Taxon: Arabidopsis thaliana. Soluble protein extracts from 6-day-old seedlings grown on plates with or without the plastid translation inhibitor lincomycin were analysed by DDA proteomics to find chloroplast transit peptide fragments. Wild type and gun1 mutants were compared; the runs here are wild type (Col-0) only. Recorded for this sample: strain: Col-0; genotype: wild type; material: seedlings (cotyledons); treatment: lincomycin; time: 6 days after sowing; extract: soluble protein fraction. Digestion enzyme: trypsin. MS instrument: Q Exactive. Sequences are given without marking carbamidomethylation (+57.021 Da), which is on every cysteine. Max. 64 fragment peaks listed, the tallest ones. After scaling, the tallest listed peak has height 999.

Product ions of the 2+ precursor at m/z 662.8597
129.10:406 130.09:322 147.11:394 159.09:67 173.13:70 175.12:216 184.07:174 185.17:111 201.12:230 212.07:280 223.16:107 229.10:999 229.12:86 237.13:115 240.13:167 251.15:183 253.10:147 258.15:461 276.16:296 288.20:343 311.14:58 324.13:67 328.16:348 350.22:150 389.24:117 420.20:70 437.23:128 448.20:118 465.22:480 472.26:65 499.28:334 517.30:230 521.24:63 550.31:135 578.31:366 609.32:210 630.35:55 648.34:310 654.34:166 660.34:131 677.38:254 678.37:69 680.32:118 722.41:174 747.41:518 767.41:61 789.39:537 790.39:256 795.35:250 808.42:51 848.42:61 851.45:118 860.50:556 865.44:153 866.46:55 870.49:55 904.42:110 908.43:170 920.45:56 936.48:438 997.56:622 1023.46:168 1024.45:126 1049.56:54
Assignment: NNVHLVMGAIEK
Probability: 0.99
Modifications: none
Molecular formula: C57H97N17O17S
Precursor error: +6.0 ppm
Explained intensity: 68%
Neutral mass: 1323.705 Da
Peaks accounted for: 129.10 (y1-H2O) | 130.09 (y1-NH3) | 147.11 (y1) | 212.07 (b2-NH3) | 223.16 (int(HL-CO)) | 229.10 (b2) | 237.13 (int(VH)) | 251.15 (int(HL)) | 258.15 (y2-H2O) | 276.16 (y2) | 311.14 (b3-NH3) | 328.16 (b3) | 350.22 (int(VHL)) | 389.24 (y3) | 437.23 (a4) | 448.20 (b4-NH3) | 465.22 (b4) | 499.28 (y9²⁺) | 517.30 (y5) | 550.31 (a5) | 578.31 (b5) | 648.34 (y6) | 654.34 (p-NH3²⁺) | 660.34 (b6-NH3) | 677.38 (b6) | 747.41 (y7) | 808.42 (b7) | 848.42 (b8-NH3) | 860.50 (y8) | 865.44 (b8) | 936.48 (b9) | 997.56 (y9) | 1049.56 (b10)